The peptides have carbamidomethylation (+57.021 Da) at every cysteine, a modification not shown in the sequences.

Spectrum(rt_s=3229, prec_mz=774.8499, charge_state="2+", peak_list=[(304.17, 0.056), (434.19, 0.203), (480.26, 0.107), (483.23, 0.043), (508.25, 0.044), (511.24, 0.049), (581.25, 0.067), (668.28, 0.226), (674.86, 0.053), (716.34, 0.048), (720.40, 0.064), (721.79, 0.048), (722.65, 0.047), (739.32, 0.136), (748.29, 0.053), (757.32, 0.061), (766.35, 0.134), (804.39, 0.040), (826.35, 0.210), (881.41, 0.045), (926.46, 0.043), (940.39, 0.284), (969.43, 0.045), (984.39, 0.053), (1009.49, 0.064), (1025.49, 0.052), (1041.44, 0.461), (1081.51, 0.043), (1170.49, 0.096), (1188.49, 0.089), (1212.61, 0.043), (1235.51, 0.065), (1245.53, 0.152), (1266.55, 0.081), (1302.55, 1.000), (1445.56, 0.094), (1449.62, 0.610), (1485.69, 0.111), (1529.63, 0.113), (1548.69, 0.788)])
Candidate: VFGGFTNSASFN(deam)GDK [95%]
Modifications: deamidation on N12 | Elemental formula: C69H97N17O24 | Calculated mass: 1547.6892 Da | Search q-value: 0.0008 | Precursor neutral mass: 1547.685 Da | Stretches of unproven order: N12-K15
Matched peaks:
- 1302.55: y13
- 1548.69: parent
- 1449.62: y14
- 1041.44: y10
- 940.39: y9
- 668.28: y6
- 826.35: y8
- 434.19: y4
- 1245.53: y12
- 739.32: y7
- 1170.49: y11-H2O
- 1188.49: y11
- 581.25: y5
- 304.17: b3
- 881.41: b9
- 508.25: b5

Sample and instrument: The proteins had been digested by trypsin. Note that the instrument was timsTOF Pro.